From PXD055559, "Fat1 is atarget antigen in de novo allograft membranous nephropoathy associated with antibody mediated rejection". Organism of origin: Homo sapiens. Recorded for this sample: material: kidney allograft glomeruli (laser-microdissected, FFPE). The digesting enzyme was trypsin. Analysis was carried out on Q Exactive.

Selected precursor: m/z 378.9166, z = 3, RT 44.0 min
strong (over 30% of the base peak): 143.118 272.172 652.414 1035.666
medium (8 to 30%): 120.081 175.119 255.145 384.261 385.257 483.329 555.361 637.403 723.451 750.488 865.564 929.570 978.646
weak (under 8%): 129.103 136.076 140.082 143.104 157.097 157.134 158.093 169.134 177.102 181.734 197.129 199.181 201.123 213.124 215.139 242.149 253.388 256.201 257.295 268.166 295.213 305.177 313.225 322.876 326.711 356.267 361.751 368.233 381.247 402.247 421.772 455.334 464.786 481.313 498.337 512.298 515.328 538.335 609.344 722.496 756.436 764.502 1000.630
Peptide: VGLK(me)APGIIPR [90%]
Modified residues: methylation on K4
Chemical formula: C53H95N15O12
Calculated monoisotopic mass: 1133.7285 Da
Precursor mass error: -0.4 ppm
Share of listed intensity explained: 74%
Species: Homo sapiens
Measured neutral mass: 1133.728 Da
Order not shown by the fragments: none
Peaks accounted for: 175.119 y1 +R | 272.172 y2 +P | 385.257 y3 +I | 498.337 y4 +I | 555.361 y5 +G | 652.414 y6 +P | 326.711 y6(2+) | 723.451 y7 +A | 865.564 y8 +K(me) | 978.646 y9 +L | 1035.666 y10 +G | 157.097 b2 +VG | 483.329 b5 +LK(me)A | 637.403 b7 +PG | 750.488 b8 +I | 158.093 y1-NH3 | 255.145 y2-NH3 | 368.233 y3-NH3 | 481.313 y4-NH3 | 538.335 y5-NH3 | 129.103 a2 | 455.334 a5 | 722.496 a8 | 256.201 internal LK(me) | 268.166 internal PGI | 313.225 internal GLK(me) | 381.247 internal PGII | 384.261 internal GLK(me)A